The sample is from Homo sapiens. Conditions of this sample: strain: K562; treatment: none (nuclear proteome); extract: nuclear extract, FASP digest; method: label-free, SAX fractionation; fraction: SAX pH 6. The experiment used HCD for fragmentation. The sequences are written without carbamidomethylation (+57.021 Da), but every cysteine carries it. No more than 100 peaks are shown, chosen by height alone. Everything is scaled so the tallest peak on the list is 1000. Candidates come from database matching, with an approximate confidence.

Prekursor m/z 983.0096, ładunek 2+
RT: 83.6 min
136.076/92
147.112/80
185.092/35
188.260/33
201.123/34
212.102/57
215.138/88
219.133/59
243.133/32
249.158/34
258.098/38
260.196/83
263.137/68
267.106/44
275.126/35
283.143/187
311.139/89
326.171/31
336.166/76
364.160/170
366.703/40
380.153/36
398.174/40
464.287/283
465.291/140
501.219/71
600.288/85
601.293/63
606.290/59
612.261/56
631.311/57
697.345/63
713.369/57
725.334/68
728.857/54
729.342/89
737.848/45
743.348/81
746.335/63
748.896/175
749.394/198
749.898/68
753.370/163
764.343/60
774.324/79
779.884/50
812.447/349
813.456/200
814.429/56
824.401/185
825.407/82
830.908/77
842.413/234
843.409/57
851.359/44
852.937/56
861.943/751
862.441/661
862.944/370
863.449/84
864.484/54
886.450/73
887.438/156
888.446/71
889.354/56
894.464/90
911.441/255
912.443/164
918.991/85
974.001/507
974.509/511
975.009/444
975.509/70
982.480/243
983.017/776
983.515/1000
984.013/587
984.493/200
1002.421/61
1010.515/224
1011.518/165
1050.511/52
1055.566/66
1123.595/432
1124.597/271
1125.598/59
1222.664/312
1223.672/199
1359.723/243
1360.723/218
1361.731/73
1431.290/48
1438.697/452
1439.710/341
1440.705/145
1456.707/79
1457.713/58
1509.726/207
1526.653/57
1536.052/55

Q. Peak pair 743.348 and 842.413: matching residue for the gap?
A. They sit 99.065 apart, and that matches valine (V) (residue mass 99.068).

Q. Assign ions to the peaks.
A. 861.943: y16^2 | 862.441: y16^2+i | 974.509: precursor-H2O^2+i | 974.001: precursor-H2O^2 | 975.009: precursor-H2O^2+2i | 1123.595: y11 | 862.944: y16^2+2i | 1222.664: y12 | 464.287: y4 | 1124.597: y11+i | 911.441: y9 | 1359.723: y13 | 842.413: b7 | 1010.515: y10 | 1360.723: y13+i | 1223.672: y12+i | 749.394: y14^2+i | 748.896: y14^2 | 364.160: int(PEH) | 1011.518: y10+i | 912.443: y9+i | 753.370: y7 | 465.291: y4+i | 215.138: a2 | 600.288: int(PEHHV) | 863.449: y16^2+3i | 260.196: y2 | 743.348: b6 | 147.112: y1 | 1361.731: y13+2i | 501.219: int(PEHH) | 975.509: precursor-H2O^2+3i | 725.334: b6-H2O | 749.898: y14^2+2i | 601.293: int(PEHHV)+i | 606.290: b5 | 1125.598: y11+2i | 713.369: int(PEHHVI) | 852.937: y16-H2O^2 | 779.884: b15^2 | 267.106: int(EH) | 275.126: int(HH) | 243.133: b2

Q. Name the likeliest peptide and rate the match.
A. EIPEHHVIVSASSDGFIK
P(correct): 99%

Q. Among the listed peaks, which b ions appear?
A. b2, b5, b6, b7 and b15.

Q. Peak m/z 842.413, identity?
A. The ion b7 gives the peak at m/z 842.413; it corresponds to the first 7 residues (EIPEHHV), charge 1+.